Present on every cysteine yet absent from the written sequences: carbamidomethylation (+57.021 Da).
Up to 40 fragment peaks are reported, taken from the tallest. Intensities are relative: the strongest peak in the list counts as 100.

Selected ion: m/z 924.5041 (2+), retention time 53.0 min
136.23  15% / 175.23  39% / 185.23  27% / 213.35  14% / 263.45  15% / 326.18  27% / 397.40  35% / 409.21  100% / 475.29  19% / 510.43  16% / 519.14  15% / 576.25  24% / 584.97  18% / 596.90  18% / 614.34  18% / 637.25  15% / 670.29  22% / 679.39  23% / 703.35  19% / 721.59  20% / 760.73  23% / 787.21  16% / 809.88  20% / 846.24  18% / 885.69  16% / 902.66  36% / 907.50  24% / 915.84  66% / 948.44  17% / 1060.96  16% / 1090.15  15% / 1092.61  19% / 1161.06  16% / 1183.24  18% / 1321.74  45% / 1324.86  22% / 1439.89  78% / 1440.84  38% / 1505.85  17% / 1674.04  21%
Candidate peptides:
1) VLLALTQGGVSREDAYR - almost certain
Formula: C80H134N24O26
Error: +1.9 ppm
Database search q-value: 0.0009
Precursor neutral mass: 1846.994 Da
Residues whose order the peaks leave open: V1-L2, L3-A4, T6-E13, A15-Y16
Labelled peaks: y1 175.23 | y3 409.21 | b2 213.35 | b4 397.40 | b5 510.43 | b13 1324.86 | b14 1439.89 | b16 1674.04 | y10-NH3 1092.61 | y12-NH3 1321.74 | y14-NH3 1505.85 | b7-H2O 721.59 | a2 185.23 | p-H2O²⁺ 915.84 | Imm-Y 136.23 | b14 iso1 1440.84

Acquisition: Material from Methylorubrum extorquens PA1 was analysed. Sample details: strain: PA1; material: bacterial cells. Proteins were cut into peptides with trypsin. Recorded with HCD fragmentation (instrument: Orbitrap Fusion). Fragment m/z values are accurate only to about 0.5.